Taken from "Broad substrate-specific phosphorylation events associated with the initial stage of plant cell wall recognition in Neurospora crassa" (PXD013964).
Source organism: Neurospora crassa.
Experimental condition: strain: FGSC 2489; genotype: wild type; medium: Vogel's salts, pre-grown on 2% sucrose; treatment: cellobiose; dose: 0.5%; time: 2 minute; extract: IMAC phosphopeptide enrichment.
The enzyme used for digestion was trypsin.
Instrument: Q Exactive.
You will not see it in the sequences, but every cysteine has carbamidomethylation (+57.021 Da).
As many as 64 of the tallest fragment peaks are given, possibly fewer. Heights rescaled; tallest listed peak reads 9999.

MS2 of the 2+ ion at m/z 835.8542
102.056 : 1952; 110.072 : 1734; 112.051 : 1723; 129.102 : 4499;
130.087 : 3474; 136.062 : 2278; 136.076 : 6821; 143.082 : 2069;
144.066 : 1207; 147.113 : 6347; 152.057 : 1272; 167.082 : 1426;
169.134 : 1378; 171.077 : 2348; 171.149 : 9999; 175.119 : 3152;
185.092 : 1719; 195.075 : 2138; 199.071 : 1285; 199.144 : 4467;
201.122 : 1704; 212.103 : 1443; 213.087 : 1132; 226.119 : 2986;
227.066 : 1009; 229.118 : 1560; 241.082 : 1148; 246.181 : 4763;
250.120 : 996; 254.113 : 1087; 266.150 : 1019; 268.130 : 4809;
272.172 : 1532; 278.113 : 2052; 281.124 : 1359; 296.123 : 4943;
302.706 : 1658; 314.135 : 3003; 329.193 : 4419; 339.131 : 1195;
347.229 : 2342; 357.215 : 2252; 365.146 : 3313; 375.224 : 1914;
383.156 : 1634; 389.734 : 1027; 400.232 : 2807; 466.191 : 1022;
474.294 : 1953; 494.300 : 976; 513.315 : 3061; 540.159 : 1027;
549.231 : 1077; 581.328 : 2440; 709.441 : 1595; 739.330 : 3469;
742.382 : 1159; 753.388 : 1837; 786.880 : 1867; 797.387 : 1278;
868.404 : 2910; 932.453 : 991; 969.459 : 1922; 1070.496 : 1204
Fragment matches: 147.113 is y1, 246.181 is y2, 375.224 is y3, 474.294 is y4, 932.453 is y8, 199.144 is b2, 129.102 is y1-H2O, 130.087 is y1-NH3, 357.215 is y3-H2O, 171.149 is a2, 102.056 is imm E
Best hit: VVEDS[Phospho]EDDEVVEVK
Probability: 90%
PTMs: phosphorylation on S5 | Elemental formula: C66H108N15O33P | Calculated monoisotopic mass: 1669.6972 Da | Error: -2.0 ppm | Cleavages seen: 6 of 13 | Species: Neurospora crassa | Observed mass: 1669.694 Da